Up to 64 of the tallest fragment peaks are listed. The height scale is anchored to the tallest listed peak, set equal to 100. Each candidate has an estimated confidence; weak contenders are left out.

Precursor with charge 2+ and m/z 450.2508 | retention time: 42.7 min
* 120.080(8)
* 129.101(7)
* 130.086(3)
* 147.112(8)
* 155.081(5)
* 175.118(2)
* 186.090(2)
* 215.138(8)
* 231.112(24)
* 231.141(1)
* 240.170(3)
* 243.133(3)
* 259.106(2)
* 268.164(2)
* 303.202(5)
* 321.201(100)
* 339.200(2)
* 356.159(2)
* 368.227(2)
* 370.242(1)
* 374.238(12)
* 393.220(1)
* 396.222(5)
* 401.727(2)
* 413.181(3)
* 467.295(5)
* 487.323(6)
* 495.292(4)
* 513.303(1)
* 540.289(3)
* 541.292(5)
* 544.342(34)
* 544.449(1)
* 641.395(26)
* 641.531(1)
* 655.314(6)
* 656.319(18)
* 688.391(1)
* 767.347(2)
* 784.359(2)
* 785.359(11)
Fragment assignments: 147.11 -> y(1) | 303.20 -> y(3) | 374.24 -> y(4) | 487.32 -> y(5) | 544.34 -> y(6) | 641.40 -> y(7) | 321.20 -> y(7)^2 | 259.11 -> b(2) | 356.16 -> b(3) | 413.18 -> b(4) | 129.10 -> y(1)-H2O | 130.09 -> y(1)-NH3 | 231.11 -> a(2) | 155.08 -> PG internal | 268.16 -> PGL internal | 339.20 -> PGLA internal | 396.22 -> PGLAG internal | 495.29 -> PGLAGV internal | 120.08 -> imm. F
Call: (-18.01)-EFPGLAGVK - 0.75

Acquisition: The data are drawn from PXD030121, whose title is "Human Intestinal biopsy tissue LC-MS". Sample species: Homo sapiens. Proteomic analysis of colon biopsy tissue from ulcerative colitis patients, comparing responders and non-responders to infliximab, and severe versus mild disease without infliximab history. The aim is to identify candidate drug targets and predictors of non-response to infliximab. Experimental condition: material: colon biopsy tissue; clinical group: severe ulcerative colitis; treatment: none (no infliximab history). Digestion was done with trypsin. The peptide ions were fragmented by HCD; the mass spectrometer was Orbitrap Exploris 480.